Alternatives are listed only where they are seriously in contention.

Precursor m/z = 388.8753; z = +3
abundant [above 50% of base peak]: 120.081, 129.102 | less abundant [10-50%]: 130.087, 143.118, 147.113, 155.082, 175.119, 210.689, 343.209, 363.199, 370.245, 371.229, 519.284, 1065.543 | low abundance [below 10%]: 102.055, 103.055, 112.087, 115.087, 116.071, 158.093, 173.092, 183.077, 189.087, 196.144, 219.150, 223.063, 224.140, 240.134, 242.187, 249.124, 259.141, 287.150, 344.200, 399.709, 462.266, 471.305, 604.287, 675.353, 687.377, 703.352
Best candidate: VFRNEGVSTR, 0.99
Modified residues: none
Calculated mass: 1163.6047 Da
Bonds covered: 5 of 9
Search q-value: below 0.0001
Protein match: Lysine--tRNA ligase (lysS, P37477)
Protein's organism: Bacillus subtilis
Order taken from the database: F2-E5, S8-T9
Fragment ions:
175.12: y1
363.20: y3
462.27: y4
519.28: y5
1065.54: y9
703.35: b6
158.09: y1-NH3
259.14: y2-NH3
219.15: a2
675.35: a6
189.09: internal ST
102.06: Imm-E
112.09: Imm-R-NH3
120.08: Imm-F

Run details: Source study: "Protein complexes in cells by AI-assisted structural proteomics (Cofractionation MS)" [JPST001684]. The biological source of the sample is Bacillus subtilis subsp. subtilis str. 168. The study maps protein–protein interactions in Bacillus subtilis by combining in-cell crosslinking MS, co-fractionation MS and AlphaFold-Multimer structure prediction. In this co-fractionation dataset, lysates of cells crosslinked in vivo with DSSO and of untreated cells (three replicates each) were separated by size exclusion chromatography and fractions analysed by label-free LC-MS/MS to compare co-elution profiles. Sample conditions: strain: 168. Digestion was done with trypsin. For these measurements the instrument was Q Exactive.